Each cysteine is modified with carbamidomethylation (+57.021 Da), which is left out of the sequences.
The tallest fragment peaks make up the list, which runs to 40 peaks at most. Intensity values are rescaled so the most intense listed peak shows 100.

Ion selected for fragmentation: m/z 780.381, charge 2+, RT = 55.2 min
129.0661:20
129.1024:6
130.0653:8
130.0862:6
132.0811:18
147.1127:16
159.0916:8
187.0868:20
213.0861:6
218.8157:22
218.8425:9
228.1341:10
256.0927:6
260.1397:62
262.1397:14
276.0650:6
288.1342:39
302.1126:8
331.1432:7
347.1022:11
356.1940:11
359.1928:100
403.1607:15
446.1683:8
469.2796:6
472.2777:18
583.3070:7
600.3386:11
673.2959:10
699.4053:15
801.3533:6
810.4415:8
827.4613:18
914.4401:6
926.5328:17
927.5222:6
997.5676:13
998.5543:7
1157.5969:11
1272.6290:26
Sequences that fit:
  TWDCAVQVQIPDK: 0.99
Modified residues: only the fixed ones
Molecular formula: C68H106N18O22S
Theoretical neutral mass: 1558.7450 Da
Measured neutral mass: 1558.747 Da
Stretches of unproven order: T1-W2
Marked peaks:
y1-H2O	129.10
y1-NH3	130.09
y1	147.11
W immonium	159.09
internal PD	213.09
internal VQ	228.13
a2	260.14
y2	262.14
internal DC	276.07
b2	288.13
internal WD	302.11
internal CAV	331.14
internal DCA	347.10
internal QVQ	356.19
y3	359.19
b3	403.16
internal DCAV	446.17
internal QVQI	469.28
y4	472.28
y5-NH3	583.31
y5	600.34
y6	699.41
y7-NH3	810.44
y7	827.46
y8	926.53
y9	997.57
y10	1157.60
y11	1272.63

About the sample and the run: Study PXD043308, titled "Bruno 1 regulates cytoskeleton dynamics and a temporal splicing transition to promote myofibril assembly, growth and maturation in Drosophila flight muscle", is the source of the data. Source organism: Drosophila melanogaster. Sample conditions: material: flight muscle. The proteins underwent trypsin digestion. The measurements used Q Exactive HF as the mass spectrometer and HCD for fragmentation.